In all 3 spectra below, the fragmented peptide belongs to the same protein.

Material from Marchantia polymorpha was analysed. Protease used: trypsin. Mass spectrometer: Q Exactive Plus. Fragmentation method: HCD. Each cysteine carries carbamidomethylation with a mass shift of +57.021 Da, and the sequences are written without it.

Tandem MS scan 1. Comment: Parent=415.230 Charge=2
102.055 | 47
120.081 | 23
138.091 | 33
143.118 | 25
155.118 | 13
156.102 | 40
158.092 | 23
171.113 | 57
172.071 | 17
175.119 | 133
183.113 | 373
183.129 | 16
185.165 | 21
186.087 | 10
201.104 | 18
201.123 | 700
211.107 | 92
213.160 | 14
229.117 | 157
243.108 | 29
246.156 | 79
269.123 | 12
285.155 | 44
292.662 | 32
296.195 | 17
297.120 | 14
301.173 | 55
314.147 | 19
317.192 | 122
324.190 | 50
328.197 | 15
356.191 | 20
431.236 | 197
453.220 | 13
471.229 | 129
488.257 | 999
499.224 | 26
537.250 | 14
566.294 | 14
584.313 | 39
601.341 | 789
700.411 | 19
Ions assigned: {"488.257": "y5", "601.341": "y6", "201.123": "a2", "431.236": "y4", "229.117": "b2", "175.119": "y1", "471.229": "y5-17", "317.192": "y3", "211.107": "b2-18", "246.156": "y2", "171.113": "int. LG", "301.173": "y6^2", "324.190": "b3-18", "102.055": "a1", "285.155": "int. LGN", "292.662": "y6-17^2", "243.108": "int. GNA", "143.118": "int. LG-28", "158.092": "y1-17", "185.165": "int. VL-28", "356.191": "int. LGNA", "314.147": "int. GNAA", "700.411": "y7", "172.071": "int. GN", "566.294": "b6-18", "213.160": "int. VL", "186.087": "int. NA"}
Proposed peptides:
  EVLGNAAR	99%

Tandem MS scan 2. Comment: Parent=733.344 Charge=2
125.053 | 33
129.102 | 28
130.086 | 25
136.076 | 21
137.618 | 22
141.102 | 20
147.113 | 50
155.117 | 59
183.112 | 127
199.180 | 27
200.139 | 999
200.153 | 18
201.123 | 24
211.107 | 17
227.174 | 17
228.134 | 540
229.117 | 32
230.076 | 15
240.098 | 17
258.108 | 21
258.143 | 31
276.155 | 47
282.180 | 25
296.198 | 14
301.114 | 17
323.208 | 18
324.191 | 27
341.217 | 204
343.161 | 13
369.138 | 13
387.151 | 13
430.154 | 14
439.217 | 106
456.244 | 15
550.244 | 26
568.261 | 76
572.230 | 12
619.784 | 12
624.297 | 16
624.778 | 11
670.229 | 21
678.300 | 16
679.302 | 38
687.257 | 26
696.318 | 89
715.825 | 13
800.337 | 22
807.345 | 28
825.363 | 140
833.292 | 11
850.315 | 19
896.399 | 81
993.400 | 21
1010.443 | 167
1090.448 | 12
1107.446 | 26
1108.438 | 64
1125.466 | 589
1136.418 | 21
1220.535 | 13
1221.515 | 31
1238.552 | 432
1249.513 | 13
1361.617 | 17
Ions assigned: {"200.139": "a2", "1125.466": "y9", "228.134": "b2", "1238.552": "y10", "341.217": "b3", "1010.443": "y8", "825.363": "y6", "439.217": "y3", "696.318": "y5", "896.399": "y7", "568.261": "y4", "1108.438": "y9-17", "147.113": "y1", "276.155": "y2", "229.117": "int. ID", "258.143": "y2-18", "1221.515": "y10-17", "129.102": "y1-18", "807.345": "y6-18", "324.191": "b3-17", "199.180": "int. LI-28", "130.086": "y1-17", "201.123": "int. ID-28", "258.108": "int. EQ", "136.076": "imm(Y)", "323.208": "b3-18", "240.098": "int. EQ-18", "211.107": "b2-17", "301.114": "int. DNA", "227.174": "int. LI", "624.297": "b6-17", "456.244": "b4", "230.076": "int. DN", "430.154": "int. DNAE", "343.161": "int. IDN", "1220.535": "y10-18", "369.138": "int. EQE-18", "387.151": "int. EQE", "619.784": "y10^2"}
Proposed peptides:
  NLIDNAEQEYEK	99%

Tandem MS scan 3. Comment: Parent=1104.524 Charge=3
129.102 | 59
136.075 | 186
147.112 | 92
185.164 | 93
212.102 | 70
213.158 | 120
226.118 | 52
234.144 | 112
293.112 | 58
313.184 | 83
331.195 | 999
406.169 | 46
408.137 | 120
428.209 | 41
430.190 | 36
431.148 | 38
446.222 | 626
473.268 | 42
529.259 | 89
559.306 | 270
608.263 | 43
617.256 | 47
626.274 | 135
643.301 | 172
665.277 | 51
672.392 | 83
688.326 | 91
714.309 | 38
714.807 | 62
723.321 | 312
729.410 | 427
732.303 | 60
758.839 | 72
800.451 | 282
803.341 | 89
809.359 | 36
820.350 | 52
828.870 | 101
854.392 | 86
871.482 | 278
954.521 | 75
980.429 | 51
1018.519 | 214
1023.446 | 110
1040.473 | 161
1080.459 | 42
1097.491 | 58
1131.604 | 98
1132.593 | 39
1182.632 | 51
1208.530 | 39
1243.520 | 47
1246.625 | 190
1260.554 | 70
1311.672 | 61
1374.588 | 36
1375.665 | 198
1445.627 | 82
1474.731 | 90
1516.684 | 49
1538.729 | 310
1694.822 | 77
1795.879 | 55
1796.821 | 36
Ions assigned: {"331.195": "y3", "446.222": "y4", "729.410": "y7", "723.321": "b7-17", "1538.729": "y14", "800.451": "y8", "871.482": "y9", "559.306": "y5", "1018.519": "y10", "1375.665": "y13", "1246.625": "y12", "136.075": "imm(Y)", "643.301": "b6", "1040.473": "b9", "626.274": "b6-17", "213.158": "b2", "408.137": "int. YED", "234.144": "y2", "1023.446": "b9-17", "1131.604": "y11", "185.164": "a2", "147.112": "y1", "1474.731": "y14-64", "529.259": "b5", "854.392": "b8", "672.392": "y6", "313.184": "y3-18", "1445.627": "b13", "1694.822": "y16", "954.521": "y10-64", "212.102": "int. NP", "1260.554": "b11", "1311.672": "y13-64", "732.303": "int. PNWGYN", "129.102": "y1-18", "1097.491": "b10", "293.112": "int. YE", "1795.879": "y17", "1182.632": "y12-64", "1516.684": "b14", "1243.520": "b11-17", "406.169": "int. GYNA", "1080.459": "b10-17", "428.209": "y4-18", "431.148": "int. SNDN", "430.190": "int. LSND", "1374.588": "b12"}
Proposed peptides:
  VLSNDNPNWGYNAATGVYEDLM[Oxidation]AAGIIDPSK	99%

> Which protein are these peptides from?
RuBisCO large subunit-binding protein subunit beta, chloroplastic (AXG93_3040s1370, A0A176VZV5).

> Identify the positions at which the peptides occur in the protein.
EVLGNAAR (382-389), NLIDNAEQEYEK (418-429), VLSNDNPNWGYNAATGVYEDLMAAGIIDPSK (538-568).

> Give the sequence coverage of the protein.
51 of 613 amino acid residues (8%).